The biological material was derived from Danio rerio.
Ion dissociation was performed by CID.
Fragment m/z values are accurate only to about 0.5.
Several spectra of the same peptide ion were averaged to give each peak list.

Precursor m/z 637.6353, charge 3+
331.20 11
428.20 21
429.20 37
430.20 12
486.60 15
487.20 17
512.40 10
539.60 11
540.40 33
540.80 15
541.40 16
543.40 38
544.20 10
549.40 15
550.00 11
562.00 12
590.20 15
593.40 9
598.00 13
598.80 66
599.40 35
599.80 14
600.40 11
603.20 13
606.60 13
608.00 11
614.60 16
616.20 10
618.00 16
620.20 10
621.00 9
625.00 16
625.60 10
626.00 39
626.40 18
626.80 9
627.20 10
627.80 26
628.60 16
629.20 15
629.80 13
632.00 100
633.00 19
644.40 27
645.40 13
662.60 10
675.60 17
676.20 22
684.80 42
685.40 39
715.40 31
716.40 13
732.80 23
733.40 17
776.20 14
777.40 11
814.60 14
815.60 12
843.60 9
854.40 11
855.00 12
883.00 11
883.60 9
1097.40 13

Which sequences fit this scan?
C[Carbamidomethyl]AVSDSGVYSAVATNPQGK [99%]

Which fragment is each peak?
b3 = 331.20 | y4 = 429.20 | y4 13C = 430.20 | b11-H2O 2+ = 540.40 | y5 = 543.40 | b11 2+ = 549.40 | b12 2+ = 598.80 | y12 2+ = 618.00 | b6 = 620.20 | y6-H2O = 626.40 | precursor-H2O 3+ = 632.00 | y6 = 644.40 | y6 13C = 645.40 | b14 2+ = 684.80 | y7 = 715.40 | y7 13C = 716.40 | y8 = 814.60 | b17 2+ = 854.40 | b18 2+ = 883.00 | b11 = 1097.40

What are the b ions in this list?
b3, b6, b11, b12, b14, b17 and b18.

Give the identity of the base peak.
The ion precursor-H2O 3+ gives the peak at m/z 632.00; it corresponds to the whole peptide after loss of water.

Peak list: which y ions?
y4, y5, y6, y7, y8 and y12.

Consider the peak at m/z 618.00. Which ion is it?
The peak at m/z 618.00 is y12 2+: the last 12 residues (VYSAVATNPQGK), charge 2+.